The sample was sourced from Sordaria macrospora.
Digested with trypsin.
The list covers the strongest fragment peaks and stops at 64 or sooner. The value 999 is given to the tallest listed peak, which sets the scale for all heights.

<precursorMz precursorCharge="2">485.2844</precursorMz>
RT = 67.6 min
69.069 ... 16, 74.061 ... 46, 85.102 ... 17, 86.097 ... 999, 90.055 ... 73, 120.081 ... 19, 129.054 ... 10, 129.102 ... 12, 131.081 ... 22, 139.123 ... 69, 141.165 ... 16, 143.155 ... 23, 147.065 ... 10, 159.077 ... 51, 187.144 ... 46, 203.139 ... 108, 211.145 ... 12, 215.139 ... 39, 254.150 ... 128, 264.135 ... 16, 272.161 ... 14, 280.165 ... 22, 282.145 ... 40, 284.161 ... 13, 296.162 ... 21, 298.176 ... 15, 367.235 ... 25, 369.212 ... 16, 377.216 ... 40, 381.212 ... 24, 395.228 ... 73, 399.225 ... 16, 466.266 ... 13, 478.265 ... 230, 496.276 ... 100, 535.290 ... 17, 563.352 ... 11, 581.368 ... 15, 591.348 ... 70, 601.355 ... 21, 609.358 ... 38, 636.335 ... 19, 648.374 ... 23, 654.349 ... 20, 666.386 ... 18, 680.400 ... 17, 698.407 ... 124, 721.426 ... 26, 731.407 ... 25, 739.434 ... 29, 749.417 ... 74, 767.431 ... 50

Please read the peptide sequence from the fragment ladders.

At charge 2+, a precursor m/z of 485.2844 gives a neutral mass of 968.554 Da.

The y ladder begins at 19.018 (water plus a proton) and is read from the C-terminus:
y1 90.055: +71.037 = A
y2 203.139: +113.084 = L/I
y(n) 601.355: +398.216 = a stretch that the mass alone does not identify
y(n) 698.407: +97.052 = P
MH+ exceeds the last y ion by 271.15, corresponding to a stretch that the mass alone does not identify

Series: b; read from: N-terminus; start: a proton (1.007):
b2 159.077: +158.070 = tentatively A + S, or G + T, order unknown
b3 272.161: +113.084 = L/I
b4 369.212: +97.051 = P
b5 466.266: +97.054 = P
b7 666.386: +200.120 = tentatively L/I + S, or T + V, order unknown
b8 767.431: +101.045 = T
Interval from the last b ion to the full peptide (MH+ less H2O): 184.12 = tentatively A + L/I, order unknown

Partial sequence: (158.070 Da)LPP(200.120 Da)TLA. L = Leu or Ile.

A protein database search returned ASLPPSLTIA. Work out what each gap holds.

AS accounts for the 158.070 gap (calc. 158.069).
SL accounts for the 200.120 gap (calc. 200.116).
Its calculated mass is 968.554 Da, and the precursor gives 968.554.

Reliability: secure
Peak labels: imm. T 74.061, imm. L/I 86.097, y1 90.055, a2 131.081, b2 159.077, int LT-CO 187.144, y2 203.139, int LP 211.145, int LT 215.139, b3-H2O 254.150, int PPS-H2O 264.135, b3 272.161, int SLP-H2O 280.165, int PPS 282.145, int SLP 298.176, b4 369.212, int SLPP 395.228, int PSLT 399.225, b5 466.266, int PPSLT 496.276, b6-H2O 535.290, y6 601.355, int PPSLTI 609.358, b7-H2O 648.374, b7 666.386, y7-H2O 680.400, y7 698.407, a8 739.434, b8-H2O 749.417, b8 767.431